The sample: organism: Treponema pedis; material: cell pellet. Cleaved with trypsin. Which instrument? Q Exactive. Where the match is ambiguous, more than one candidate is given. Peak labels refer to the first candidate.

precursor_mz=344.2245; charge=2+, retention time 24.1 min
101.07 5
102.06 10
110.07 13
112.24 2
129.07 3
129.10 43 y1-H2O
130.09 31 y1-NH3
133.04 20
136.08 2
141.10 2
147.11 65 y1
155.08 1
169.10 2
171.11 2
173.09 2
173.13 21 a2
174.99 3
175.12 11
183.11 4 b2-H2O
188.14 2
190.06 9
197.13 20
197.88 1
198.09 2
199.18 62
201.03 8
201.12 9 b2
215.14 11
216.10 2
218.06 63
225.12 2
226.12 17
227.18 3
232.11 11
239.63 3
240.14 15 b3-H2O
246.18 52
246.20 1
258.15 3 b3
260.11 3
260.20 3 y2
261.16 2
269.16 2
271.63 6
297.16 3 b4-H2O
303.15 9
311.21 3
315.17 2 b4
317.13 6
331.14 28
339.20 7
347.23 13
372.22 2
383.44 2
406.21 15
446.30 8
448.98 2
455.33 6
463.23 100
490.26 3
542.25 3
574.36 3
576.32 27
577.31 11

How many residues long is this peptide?
7 residues.

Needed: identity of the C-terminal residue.
K, that is, lysine.

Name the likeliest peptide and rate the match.
TVGGILK
Certainty: 0.85

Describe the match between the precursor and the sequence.
A theoretical m/z of 344.2236 puts the error at +2.6 ppm.

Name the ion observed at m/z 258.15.
The ion observed at m/z 258.15 is b3. It represents the first 3 residues (TVG), charge 1+.

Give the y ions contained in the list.
y1 and y2.